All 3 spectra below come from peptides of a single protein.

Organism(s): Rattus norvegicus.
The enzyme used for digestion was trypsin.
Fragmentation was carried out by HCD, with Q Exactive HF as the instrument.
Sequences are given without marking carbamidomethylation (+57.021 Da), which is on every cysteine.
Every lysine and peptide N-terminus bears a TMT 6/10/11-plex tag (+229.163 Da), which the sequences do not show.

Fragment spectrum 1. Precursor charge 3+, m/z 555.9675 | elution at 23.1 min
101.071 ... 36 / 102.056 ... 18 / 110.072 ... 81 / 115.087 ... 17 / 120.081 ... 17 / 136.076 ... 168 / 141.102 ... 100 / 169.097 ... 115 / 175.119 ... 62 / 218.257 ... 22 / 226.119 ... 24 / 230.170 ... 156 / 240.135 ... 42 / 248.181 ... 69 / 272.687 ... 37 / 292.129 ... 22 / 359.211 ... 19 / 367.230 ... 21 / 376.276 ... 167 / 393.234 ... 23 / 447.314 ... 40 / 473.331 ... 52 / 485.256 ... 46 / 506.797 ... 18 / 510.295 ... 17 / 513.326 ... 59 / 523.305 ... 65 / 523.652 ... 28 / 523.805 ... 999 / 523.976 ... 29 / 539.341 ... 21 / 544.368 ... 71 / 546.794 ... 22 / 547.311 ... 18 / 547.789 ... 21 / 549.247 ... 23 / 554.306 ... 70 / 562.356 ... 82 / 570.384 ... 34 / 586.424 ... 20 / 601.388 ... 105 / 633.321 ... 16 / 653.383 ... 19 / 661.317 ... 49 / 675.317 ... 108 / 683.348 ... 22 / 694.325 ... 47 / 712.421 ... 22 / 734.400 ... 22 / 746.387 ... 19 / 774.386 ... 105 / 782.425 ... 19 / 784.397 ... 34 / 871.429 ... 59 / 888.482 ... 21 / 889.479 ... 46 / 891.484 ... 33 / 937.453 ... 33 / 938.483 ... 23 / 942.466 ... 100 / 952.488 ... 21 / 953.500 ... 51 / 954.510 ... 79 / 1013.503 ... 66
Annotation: immonium Y 136.076 | y1 376.276 | whole tag 230.170 | b5 675.317 | y4 601.388 | b6 774.386 | y3 544.368 | y2 447.314 | y3^2 272.687 | immonium Q 101.071 | b7 937.453 | int. GPA 226.119 | y5-17 712.421 | a6 746.387 | immonium E 102.056
ID: N(deam)GSGEVYQGPAK, probability 95%

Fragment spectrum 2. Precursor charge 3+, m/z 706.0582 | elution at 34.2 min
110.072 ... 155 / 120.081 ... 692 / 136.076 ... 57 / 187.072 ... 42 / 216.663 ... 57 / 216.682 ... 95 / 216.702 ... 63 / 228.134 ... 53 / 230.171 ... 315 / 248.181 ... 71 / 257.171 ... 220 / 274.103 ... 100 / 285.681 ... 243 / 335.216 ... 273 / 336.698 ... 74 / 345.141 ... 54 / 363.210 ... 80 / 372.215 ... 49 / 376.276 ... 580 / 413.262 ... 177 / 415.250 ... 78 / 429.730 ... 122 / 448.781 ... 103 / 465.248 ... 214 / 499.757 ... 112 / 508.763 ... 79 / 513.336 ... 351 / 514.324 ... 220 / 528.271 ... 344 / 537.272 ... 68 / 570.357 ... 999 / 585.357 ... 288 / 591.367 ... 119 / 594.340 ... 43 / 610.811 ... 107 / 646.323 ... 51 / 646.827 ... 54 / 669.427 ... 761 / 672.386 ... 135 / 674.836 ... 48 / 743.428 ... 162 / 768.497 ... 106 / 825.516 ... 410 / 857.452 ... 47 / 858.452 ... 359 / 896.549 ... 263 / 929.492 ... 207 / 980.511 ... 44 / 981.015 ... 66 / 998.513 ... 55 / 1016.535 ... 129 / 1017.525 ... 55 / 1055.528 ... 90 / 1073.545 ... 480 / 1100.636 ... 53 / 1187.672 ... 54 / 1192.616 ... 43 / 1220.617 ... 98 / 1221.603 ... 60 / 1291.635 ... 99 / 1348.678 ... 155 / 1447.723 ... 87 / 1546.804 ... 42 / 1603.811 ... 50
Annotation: y3 570.357 | y4 669.427 | immonium F 120.081 | y1 376.276 | b10 1073.545 | y6 825.516 | b7 858.452 | y2 513.336 | whole tag 230.171 | b4 585.357 | y4^2 335.216 | y7 896.549 | y3^2 285.681 | y2^2 257.171 | b3 514.324 | b8 929.492 | y6^2 413.262 | b6 743.428 | immonium H 110.072 | b13 1348.678 | b5 672.386 | b9 1016.535 | y5 768.497 | y7^2 448.781 | int. SAD 274.103 | b12 1291.635 | b11 1220.617 | b10-18 1055.528 | b14 1447.723 | b2 415.250 | b9-18 998.513 | int. ASAD 345.141 | y10 1187.672 | y9 1100.636 | int. QV 228.134 | b16 1603.811 | a11 1192.616 | y10^2 594.340 | b15 1546.804 | int. AD 187.072
ID: GQVASADASGFAGVVGHK, probability 99%

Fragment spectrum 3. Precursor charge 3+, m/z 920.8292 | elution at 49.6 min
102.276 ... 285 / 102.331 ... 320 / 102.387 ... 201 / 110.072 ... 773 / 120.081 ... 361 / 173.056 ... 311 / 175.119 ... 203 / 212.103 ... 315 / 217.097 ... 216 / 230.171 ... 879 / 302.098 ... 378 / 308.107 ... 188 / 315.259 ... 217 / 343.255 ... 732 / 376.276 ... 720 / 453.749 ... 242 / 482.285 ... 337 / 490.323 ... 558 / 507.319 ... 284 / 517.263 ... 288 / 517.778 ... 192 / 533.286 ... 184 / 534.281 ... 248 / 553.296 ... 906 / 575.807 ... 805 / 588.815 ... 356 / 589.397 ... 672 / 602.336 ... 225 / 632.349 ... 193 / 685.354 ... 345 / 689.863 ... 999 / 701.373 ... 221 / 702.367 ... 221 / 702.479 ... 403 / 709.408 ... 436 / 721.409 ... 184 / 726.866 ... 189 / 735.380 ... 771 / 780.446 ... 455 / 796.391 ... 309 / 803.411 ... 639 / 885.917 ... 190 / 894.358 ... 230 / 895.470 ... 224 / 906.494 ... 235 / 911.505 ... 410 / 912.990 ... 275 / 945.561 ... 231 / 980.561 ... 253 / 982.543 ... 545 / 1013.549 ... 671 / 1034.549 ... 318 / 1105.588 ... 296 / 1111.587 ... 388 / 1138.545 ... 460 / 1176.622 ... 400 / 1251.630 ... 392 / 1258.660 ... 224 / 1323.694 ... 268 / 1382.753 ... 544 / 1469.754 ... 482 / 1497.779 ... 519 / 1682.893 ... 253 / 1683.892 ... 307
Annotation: b11^2 689.863 | whole tag 230.171 | b9^2 575.807 | immonium H 110.072 | b1 343.255 | y1 376.276 | b8 1013.549 | b6 803.411 | y11 1382.753 | y12 1497.779 | y5 780.446 | y4 709.408 | immonium F 120.081 | y7 980.561 | b4 602.336 | a1 315.259 | b10^2 632.349
ID: LSGDSNPLHIDPSFASIAGFEK, probability 99%

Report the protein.
Peroxisomal multifunctional enzyme type 2 (Hsd17b4, P97852).

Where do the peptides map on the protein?
GQVASADASGFAGVVGHK (313-330), LSGDSNPLHIDPSFASIAGFEK (506-527), NGSGEVYQGPAK (669-680).

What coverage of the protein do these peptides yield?
Coverage = 52/735 residues = 7%.